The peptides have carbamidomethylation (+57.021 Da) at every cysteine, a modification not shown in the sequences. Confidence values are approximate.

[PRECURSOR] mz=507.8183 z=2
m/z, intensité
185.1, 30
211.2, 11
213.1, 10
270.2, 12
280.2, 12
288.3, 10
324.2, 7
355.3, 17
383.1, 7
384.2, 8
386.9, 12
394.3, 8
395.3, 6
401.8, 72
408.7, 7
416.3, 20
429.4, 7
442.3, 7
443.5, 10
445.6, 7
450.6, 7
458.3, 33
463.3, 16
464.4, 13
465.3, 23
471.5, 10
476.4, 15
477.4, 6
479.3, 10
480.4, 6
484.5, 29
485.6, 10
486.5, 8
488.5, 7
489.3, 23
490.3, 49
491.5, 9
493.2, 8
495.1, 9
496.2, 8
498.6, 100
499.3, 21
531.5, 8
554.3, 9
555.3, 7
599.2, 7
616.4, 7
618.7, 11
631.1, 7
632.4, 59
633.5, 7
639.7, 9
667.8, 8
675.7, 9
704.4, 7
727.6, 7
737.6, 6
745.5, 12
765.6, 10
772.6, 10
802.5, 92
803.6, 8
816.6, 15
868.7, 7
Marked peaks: y3+ +LRK at 416.3; y4+ +D at 531.5; y5+ +T at 632.4; y6+ +I at 745.5; y7+ +G at 802.5; y7++ at 401.8; y8++ +I at 458.3; b2+ +VI at 213.1; b3+ +G at 270.2; b6+ +ITD at 599.2; b8+ +LR at 868.7; y6-H2O+ at 727.6; a2+ at 185.1; a4+ at 355.3; parent-H2O++ at 498.6; y5+ isotope at 633.5; y7+ isotope at 803.6
ID: VIGITDLRK (0.99)
Formula: C45H83N13O13 | Monoisotopic mass: 1013.6233 Da | Precursor error: -1.3 ppm | Bond coverage: 7 of 8 | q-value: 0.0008 | Organism: Staphylococcus aureus | Neutral mass: 1013.622 Da | Order not shown by the fragments: L7-R8

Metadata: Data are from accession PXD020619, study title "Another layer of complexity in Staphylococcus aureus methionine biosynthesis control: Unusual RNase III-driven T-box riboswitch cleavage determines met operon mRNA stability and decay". The biological source of the sample is Staphylococcus aureus subsp. aureus str. Newman. Protein cleavage by trypsin. Peptides were fragmented with CID. MS2 resolution: low (0.5 m/z tolerance).